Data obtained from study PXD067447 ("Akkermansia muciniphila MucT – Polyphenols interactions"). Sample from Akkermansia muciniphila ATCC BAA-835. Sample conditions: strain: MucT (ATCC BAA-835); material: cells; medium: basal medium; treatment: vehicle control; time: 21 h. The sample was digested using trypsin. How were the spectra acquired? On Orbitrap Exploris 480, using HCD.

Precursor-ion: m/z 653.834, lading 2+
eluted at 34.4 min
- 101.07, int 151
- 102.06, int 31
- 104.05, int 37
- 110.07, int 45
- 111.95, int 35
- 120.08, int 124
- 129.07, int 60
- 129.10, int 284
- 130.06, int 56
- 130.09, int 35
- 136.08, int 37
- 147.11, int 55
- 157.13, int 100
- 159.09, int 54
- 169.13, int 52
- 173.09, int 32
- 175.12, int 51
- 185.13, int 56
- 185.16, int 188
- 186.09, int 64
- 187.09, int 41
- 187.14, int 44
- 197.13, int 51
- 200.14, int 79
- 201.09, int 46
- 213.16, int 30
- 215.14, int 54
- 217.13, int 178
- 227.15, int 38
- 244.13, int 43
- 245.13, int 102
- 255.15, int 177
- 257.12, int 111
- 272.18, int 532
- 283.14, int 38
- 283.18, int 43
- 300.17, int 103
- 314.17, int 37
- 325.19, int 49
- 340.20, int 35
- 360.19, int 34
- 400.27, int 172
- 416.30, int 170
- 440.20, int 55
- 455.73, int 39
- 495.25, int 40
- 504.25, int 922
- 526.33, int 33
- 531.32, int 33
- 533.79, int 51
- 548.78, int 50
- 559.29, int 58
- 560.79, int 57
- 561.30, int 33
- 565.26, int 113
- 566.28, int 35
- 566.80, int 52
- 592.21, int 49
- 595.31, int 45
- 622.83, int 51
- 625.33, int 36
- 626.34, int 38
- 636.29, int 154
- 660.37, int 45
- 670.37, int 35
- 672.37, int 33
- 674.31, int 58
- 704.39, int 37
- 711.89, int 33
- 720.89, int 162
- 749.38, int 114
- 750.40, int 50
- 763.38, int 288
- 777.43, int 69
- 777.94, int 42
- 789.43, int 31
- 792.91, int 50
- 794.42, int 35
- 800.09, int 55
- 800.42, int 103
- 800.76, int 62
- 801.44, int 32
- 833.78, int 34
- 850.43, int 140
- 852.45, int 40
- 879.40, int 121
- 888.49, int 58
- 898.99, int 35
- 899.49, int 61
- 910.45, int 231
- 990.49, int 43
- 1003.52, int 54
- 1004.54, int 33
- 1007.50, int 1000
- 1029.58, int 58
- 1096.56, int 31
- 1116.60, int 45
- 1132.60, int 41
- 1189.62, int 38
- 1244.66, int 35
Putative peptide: WLPFCEDLRK
How sure: 0.85
Competing matches: WLPFCEDIRK (prob. 0.15)
Modifications: none; Chemical formula: C61H91N15O15S; From protein: Uncharacterized protein (Amuc_1219, B2URF9); Species: Akkermansia muciniphila; Residues whose order the peaks leave open: L8-R9
Assigned peaks, taking the likeliest candidate:
m/z 1007.50: y8
m/z 504.25: y8++
m/z 272.18: a2
m/z 763.38: y6
m/z 129.10: y1-H2O
m/z 910.45: y7
m/z 217.13: internal PF-CO
m/z 416.30: y3
m/z 120.08: F immonium
m/z 300.17: b2
m/z 245.13: internal PF
m/z 560.79: y9++
m/z 147.11: y1
m/z 159.09: W immonium
m/z 592.21: internal PFCED
m/z 660.37: y5
m/z 495.25: y8-H2O++
m/z 455.73: y7++
m/z 130.09: y1-NH3
m/z 531.32: y4
m/z 102.06: E immonium